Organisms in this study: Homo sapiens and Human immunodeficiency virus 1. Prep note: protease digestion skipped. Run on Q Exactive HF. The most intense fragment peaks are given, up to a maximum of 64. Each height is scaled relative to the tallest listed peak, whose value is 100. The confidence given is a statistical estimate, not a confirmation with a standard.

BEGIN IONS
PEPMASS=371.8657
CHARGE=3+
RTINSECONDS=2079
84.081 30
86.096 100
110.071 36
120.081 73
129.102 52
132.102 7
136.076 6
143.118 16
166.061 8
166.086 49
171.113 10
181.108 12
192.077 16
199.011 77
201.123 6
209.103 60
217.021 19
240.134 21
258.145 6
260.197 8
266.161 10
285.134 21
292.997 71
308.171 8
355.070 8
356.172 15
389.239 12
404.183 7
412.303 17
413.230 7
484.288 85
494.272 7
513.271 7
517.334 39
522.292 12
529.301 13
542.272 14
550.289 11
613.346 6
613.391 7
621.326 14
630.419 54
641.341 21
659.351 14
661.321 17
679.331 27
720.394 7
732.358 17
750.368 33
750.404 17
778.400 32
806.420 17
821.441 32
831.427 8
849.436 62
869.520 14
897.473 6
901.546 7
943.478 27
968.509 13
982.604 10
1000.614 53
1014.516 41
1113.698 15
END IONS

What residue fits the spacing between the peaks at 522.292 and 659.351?
Gap of 137.059 observed, consistent with residue mass 137.059 for histidine (H).

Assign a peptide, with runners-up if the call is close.
VAHFHKEVF (firm)

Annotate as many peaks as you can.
{"166.086": "y1", "522.292": "y4", "659.351": "y5", "806.420": "y6", "943.478": "y7", "1014.516": "y8", "171.113": "b2", "308.171": "b3", "720.394": "b6", "849.436": "b7", "641.341": "y5-H2O", "831.427": "b7-H2O", "143.118": "a2", "821.441": "a7", "356.172": "internal AHF", "413.230": "internal FHK", "494.272": "internal HKEV", "542.272": "internal FHKE", "550.289": "internal HFHK", "84.081": "immonium K-NH3", "110.071": "immonium H", "120.081": "immonium F"}
Likely interfering peptide: IVRDIKEKL (3+), giving y1 132.102, y2 260.197, y3 389.239, b4 484.288, y4 517.334, y5 630.419, y7 901.546, b8 982.604, y8 1000.614